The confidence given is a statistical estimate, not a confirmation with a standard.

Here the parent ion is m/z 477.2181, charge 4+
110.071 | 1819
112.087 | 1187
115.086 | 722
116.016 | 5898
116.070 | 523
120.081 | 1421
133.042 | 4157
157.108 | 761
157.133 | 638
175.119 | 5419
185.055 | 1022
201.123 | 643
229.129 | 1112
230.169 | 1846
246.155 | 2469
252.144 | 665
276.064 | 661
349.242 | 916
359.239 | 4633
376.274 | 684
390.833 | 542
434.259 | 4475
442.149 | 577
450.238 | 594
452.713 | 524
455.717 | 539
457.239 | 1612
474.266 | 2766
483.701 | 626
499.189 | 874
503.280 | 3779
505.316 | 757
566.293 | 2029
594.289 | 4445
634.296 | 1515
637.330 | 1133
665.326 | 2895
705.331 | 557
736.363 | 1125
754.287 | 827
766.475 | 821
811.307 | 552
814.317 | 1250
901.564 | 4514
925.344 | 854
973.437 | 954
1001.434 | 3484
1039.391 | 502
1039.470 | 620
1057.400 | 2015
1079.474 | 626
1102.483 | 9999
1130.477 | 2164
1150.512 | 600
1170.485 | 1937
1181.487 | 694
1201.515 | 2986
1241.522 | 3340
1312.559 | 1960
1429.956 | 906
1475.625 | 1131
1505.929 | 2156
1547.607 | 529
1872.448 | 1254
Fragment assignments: y1 +R (175.119), y2 +A (246.155), y3 +L (359.239), y4 +D (474.266), y5 +C[+57.0215] (634.296), y6 +A (705.331), y9 +NE[+37.9469]A (1057.400), y10 +I (1170.485), y11 +A (1241.522), y12 +A (1312.559), b2 +[+229.1629]-FG (434.259), b3 +C[+57.0215] (594.289), b4 +A (665.326), b5 +A (736.363), b8 +INE[+37.9469] (1130.477), b9 +A (1201.515), b12 +AC[+57.0215]D (1547.607), y1-H2O (157.108), y2-NH3 (229.129), y4-NH3 (457.239), y8-H2O (925.344), y9-H2O (1039.391), a1 (349.242), a3 (566.293), a4 (637.330), a8 (1102.483), internal C[+57.0215]D (276.064), Imm-R-NH3 (112.087), Imm-F (120.081), Imm-C(cam) (133.042), whole tag (230.169)
Likeliest peptide: [+229.1629]-FGC[+57.0215]AAINEAAC[+57.0215]DLAR with a calcium ion in place of two protons (+37.947 Da) (unlocalised)
P(correct): 90%
Taxon: Nematostella vectensis

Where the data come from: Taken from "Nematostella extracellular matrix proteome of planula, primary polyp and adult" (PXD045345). The sample analysed here came from Nematostella vectensis. The sample: material: decellularized mesoglea (extracellular matrix). Proteins were subjected to digestion with trypsin. For these measurements the instrument was Q Exactive.